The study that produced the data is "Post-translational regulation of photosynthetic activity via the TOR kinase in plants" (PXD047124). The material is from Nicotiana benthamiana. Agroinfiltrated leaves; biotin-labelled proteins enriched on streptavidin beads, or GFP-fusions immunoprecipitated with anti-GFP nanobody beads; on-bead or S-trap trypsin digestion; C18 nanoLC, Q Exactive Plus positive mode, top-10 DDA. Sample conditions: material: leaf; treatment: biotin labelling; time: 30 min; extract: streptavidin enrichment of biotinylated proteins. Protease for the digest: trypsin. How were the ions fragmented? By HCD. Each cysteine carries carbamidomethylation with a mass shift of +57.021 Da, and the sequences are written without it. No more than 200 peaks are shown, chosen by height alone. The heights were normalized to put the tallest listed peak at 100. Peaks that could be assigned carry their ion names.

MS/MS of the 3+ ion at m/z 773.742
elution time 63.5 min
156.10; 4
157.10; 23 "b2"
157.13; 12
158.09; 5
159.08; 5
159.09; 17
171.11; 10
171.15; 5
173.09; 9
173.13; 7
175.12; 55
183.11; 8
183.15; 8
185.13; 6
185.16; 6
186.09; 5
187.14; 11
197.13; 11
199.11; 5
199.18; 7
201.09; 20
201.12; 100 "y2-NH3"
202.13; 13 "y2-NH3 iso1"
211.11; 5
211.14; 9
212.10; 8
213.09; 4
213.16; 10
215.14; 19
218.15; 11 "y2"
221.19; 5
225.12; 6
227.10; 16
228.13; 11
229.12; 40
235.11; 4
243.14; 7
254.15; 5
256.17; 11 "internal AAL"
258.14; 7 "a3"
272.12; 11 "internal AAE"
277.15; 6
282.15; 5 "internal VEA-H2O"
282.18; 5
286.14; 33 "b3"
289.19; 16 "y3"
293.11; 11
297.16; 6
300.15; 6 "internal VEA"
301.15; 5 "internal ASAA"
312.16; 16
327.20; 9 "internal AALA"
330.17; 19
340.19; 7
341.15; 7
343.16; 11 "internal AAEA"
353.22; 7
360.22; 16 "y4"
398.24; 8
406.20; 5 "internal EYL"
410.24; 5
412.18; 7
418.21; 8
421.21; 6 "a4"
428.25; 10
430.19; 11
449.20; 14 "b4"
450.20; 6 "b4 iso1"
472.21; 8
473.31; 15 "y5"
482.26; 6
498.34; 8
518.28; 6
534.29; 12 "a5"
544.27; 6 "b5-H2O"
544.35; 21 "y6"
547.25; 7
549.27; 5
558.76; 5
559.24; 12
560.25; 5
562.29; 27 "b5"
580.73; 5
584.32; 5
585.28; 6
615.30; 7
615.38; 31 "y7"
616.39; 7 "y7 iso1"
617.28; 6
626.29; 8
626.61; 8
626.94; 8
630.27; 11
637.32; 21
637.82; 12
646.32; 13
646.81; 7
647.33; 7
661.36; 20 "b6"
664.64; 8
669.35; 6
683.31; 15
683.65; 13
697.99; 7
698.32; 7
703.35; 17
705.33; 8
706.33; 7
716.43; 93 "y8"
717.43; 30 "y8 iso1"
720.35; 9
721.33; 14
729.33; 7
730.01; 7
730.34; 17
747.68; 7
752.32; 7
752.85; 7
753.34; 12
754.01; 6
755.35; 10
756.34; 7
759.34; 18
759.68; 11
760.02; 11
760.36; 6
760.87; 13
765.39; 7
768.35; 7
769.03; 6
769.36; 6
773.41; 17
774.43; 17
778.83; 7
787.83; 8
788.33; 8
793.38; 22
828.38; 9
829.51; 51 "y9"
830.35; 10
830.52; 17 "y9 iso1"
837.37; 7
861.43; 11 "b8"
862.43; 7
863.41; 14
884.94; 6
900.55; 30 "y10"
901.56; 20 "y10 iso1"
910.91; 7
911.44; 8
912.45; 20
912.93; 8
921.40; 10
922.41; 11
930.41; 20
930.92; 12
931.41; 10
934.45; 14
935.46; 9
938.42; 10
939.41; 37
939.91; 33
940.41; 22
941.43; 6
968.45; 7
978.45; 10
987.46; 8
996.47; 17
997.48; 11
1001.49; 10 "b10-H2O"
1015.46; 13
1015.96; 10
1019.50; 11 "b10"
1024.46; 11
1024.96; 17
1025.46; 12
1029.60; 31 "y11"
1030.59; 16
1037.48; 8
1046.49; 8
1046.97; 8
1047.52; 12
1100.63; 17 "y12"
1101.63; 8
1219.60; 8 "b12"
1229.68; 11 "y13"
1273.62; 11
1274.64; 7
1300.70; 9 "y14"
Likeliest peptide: GVEYLVEASAAEAEAITAALAAAK
Match confidence: firm
Mods: none
Calculated monoisotopic mass: 2318.2006 Da
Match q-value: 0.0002
Neutral mass: 2318.204 Da